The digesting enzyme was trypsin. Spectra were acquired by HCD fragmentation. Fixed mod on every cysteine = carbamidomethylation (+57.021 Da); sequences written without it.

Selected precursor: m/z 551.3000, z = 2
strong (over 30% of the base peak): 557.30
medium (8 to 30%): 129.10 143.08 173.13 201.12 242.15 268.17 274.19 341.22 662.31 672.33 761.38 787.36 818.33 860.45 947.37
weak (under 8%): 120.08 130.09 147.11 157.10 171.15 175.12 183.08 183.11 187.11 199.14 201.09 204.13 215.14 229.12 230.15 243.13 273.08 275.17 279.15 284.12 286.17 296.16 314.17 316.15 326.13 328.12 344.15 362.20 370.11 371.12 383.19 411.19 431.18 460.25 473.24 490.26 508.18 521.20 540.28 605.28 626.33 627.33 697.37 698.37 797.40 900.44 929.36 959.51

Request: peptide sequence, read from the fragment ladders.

Precursor (2+) at m/z 551.3000: neutral mass 1100.585 Da.

y ions, from the C-terminus, starting at water plus a proton (19.018):
y1 147.11: +128.09 = K
y2 204.13: +57.02 = G
y3 275.17: +71.04 = A
y4 362.20: +87.03 = S
y5 490.26: +128.06 = Q
y6 605.28: +115.02 = D
y7 662.31: +57.03 = G
y8 761.38: +99.07 = V
y9 860.45: +99.07 = V
y10 959.51: +99.06 = V
Delta mass, final y ion to intact peptide (MH+): 142.08 = maybe A + A

Series: b; read from: N-terminus; start: a proton (1.007):
b ion 143.08: +142.07 = maybe A + A
b ion 242.15: +99.07 = V
b ion 341.22: +99.07 = V

These singly charged ions give only part of the sequence: <142.07>VVVGDQSAGK.

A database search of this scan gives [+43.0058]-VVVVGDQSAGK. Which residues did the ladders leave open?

- [+43.0058]-V: calculated 142.074, observed 142.07
Peptide mass: 1100.583 Da (calculated).

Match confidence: 90%
Peak identities: y1-H2O (129.10); y1-NH3 (130.09); b1 (143.08); y1 (147.11); y2-NH3 (187.11); y2 (204.13); b2 (242.15); y3 (275.17); b3 (341.22); y4 (362.20); y5-NH3 (473.24); y5 (490.26); y6 (605.28); y7 (662.31); y8 (761.38); y9 (860.45); y10 (959.51)